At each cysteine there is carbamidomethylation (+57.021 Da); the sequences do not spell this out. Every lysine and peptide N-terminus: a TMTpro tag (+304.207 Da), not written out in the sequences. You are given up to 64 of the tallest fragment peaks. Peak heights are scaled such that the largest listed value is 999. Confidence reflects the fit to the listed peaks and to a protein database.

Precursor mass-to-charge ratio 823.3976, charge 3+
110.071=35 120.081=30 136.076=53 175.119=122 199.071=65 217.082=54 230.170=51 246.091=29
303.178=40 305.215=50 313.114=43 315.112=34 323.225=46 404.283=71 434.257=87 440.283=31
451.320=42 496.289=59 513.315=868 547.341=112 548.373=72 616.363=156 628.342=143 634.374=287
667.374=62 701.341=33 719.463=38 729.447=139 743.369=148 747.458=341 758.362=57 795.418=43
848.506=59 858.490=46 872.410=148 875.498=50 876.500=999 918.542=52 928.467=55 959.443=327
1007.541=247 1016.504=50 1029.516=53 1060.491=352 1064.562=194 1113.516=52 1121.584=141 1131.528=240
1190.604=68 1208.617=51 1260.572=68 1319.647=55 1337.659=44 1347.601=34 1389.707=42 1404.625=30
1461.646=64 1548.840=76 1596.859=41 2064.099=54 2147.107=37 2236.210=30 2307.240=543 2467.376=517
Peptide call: ELSLEMGGSEATSEDDPLQR (confidence 99%)
Modifications: only the fixed ones
Molecular formula: C95[13C]7H167N25[15N]2O41S
Calculated monoisotopic mass: 2467.1709 Da
Mass error: +0.0 ppm
Intensity explained: 72%
Backbone bonds with an ion: 18 of 19
Protein: Anion exchange protein 3 (Slc4a3, P23348)
Residues: 657-676
Observed mass: 2467.171 Da
Marked peaks:
110.071=35 [unassigned] 120.081=30 [unassigned] 136.076=53 [unassigned] 175.119=122 [y1] 199.071=65 [int(SE-H2O)] 217.082=54 [int(SE)] 230.170=51 [unassigned] 246.091=29 [int(MGG)]
303.178=40 [y2] 305.215=50 [intact tag] 313.114=43 [unassigned] 315.112=34 [unassigned] 323.225=46 [unassigned] 404.283=71 [unassigned] 434.257=87 [b1] 440.283=31 [unassigned]
451.320=42 [unassigned] 496.289=59 [y4-NH3] 513.315=868 [y4] 547.341=112 [b2] 548.373=72 [unassigned] 616.363=156 [b3-H2O] 628.342=143 [y5] 634.374=287 [b3]
667.374=62 [unassigned] 701.341=33 [unassigned] 719.463=38 [a4] 729.447=139 [b4-H2O] 743.369=148 [y6] 747.458=341 [b4] 758.362=57 [unassigned] 795.418=43 [unassigned]
848.506=59 [a5] 858.490=46 [b5-H2O] 872.410=148 [y7] 875.498=50 [unassigned] 876.500=999 [b5] 918.542=52 [unassigned] 928.467=55 [unassigned] 959.443=327 [y8]
1007.541=247 [b6] 1016.504=50 [unassigned] 1029.516=53 [unassigned] 1060.491=352 [y9] 1064.562=194 [b7] 1113.516=52 [y10-H2O] 1121.584=141 [b8] 1131.528=240 [y10]
1190.604=68 [b9-H2O] 1208.617=51 [b9] 1260.572=68 [y11] 1319.647=55 [b10-H2O] 1337.659=44 [b10] 1347.601=34 [y12] 1389.707=42 [unassigned] 1404.625=30 [y13]
1461.646=64 [y14] 1548.840=76 [unassigned] 1596.859=41 [unassigned] 2064.099=54 [unassigned] 2147.107=37 [unassigned] 2236.210=30 [unassigned] 2307.240=543 [unassigned] 2467.376=517 [unassigned]

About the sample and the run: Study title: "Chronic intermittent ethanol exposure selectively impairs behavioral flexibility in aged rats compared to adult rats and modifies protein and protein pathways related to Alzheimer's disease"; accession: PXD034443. Organism: Rattus norvegicus. Sample details: material: hippocampus; time: aged (70 weeks old at start); tmt mix: ethanol gavage and water gavage rats; fraction: 10. Proteolysis: trypsin. The measurements were made on Q Exactive HF.